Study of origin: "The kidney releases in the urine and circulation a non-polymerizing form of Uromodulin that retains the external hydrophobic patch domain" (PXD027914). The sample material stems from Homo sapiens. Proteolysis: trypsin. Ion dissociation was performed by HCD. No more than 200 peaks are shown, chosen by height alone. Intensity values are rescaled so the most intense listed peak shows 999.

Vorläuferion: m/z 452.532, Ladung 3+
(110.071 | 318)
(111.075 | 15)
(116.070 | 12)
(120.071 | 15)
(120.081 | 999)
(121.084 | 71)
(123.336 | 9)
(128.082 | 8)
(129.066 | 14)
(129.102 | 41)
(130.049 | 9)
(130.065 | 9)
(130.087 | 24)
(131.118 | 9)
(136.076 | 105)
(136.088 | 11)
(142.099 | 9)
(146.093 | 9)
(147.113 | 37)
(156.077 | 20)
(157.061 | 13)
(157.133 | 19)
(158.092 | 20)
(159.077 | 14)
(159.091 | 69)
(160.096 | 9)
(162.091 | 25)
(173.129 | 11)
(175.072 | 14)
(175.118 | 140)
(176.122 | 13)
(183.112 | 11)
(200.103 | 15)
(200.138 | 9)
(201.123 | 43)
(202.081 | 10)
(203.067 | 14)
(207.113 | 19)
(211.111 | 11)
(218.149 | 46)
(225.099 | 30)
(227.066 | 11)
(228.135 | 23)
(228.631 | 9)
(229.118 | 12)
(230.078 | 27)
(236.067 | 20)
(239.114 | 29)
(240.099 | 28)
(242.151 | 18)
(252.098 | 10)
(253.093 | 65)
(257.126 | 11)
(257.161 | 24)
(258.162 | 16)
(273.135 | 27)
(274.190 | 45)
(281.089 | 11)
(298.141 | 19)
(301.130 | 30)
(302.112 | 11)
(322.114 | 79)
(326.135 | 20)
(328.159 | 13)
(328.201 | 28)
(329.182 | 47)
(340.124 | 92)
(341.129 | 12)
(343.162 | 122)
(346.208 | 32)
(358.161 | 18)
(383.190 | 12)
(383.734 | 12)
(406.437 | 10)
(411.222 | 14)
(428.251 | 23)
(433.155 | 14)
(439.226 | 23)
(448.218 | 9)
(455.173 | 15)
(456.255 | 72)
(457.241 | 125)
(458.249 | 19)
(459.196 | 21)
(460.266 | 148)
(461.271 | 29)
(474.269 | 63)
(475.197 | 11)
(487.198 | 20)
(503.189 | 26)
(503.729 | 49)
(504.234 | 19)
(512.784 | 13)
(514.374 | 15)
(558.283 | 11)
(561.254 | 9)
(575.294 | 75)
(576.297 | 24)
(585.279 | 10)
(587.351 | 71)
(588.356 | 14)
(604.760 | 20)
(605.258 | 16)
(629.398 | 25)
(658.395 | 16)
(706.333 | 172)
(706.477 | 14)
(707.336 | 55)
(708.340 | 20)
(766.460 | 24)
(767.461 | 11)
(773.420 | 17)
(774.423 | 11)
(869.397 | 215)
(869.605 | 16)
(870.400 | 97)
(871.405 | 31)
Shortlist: {"FSDHYMDWVR": "very strong"}
Share of listed intensity explained: 66% | Cleavages seen: 8 of 9 | Source protein: Immunoglobulin heavy variable 3-72 (IGHV3-72, A0A0B4J1Y9) | Specificity: one end was not made by the enzyme
Assigned peaks: 175.12 y1+; 274.19 y2+; 460.27 y3+; 575.29 y4+; 706.33 y5+; 869.40 y6+; 503.73 y7++; 604.76 y9++; 487.20 b4+; 158.09 y1-NH3+; 257.16 y2-NH3+; 207.11 a2+; 459.20 a4+; 175.07 internal SD-CO; 203.07 internal SD; 225.10 internal DH-CO; 253.09 internal DH; 273.14 internal HY-CO; 301.13 internal HY; 302.11 internal DW; 322.11 internal SDH-H2O; 340.12 internal SDH; 433.16 internal MDW; 503.19 internal SDHY; 110.07 H immonium; 120.08 F immonium; 136.08 Y immonium; 159.09 W immonium; 111.08 H immonium isotope; 121.08 F immonium isotope; 160.10 W immonium isotope; 176.12 y1+ isotope; 341.13 internal SDH isotope; 461.27 y3+ isotope; 504.23 y7++ isotope; 576.30 y4+ isotope; 605.26 y9++ isotope; 707.34 y5+ isotope; 708.34 y5+ 2nd isotope; 870.40 y6+ isotope; 871.41 y6+ 2nd isotope